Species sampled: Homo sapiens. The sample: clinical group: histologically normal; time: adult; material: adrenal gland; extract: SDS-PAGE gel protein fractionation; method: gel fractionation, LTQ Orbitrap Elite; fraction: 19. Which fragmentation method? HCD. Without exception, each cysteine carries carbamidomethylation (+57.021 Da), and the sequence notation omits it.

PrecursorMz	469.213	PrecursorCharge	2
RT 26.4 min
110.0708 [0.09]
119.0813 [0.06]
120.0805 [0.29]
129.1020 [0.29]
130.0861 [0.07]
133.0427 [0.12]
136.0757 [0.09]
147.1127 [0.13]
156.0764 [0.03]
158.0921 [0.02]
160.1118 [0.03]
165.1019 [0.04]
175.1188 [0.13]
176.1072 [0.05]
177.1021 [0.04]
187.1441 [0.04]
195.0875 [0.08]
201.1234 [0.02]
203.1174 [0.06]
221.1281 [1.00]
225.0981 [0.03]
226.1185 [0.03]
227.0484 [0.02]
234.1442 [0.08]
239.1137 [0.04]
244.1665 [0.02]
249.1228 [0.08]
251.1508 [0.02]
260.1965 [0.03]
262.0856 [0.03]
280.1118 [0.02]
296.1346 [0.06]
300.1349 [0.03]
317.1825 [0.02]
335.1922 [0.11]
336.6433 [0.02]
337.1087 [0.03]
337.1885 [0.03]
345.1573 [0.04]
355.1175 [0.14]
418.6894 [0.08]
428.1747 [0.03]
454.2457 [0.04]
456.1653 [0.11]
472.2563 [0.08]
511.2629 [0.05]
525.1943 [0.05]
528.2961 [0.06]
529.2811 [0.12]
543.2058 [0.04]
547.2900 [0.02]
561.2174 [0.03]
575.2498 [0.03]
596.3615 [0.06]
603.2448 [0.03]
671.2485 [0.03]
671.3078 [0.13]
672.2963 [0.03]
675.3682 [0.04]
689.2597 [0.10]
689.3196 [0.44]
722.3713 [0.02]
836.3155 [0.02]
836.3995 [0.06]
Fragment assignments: 110.0708: imm(H), 120.0805: imm(F), 129.1020: y1-H2O, 130.0861: y1-NH3, 133.0427: imm(C(cam)), 147.1127: y1, 195.0875: GH internal, 221.1281: a2, 234.1442: y2, 239.1137: HT internal, 249.1228: b2, 296.1346: GHT internal, 317.1825: y3-H2O, 335.1922: y3, 336.6433: y6-NH3++, 345.1573: y6++, 355.1175: CGH internal, 418.6894: y7++, 454.2457: y4-H2O, 456.1653: CGHT internal, 472.2563: y4, 511.2629: y5-H2O
Candidate: TFCGHTSK
Confidence in the match: firm
Elemental formula: C39H60N12O13S; Monoisotopic mass: 936.4124 Da; Share of listed intensity explained: 58%; Bonds covered: 6 of 7; Species: Homo sapiens; Measured neutral mass: 936.411 Da; Stretches of unproven order: C3-G4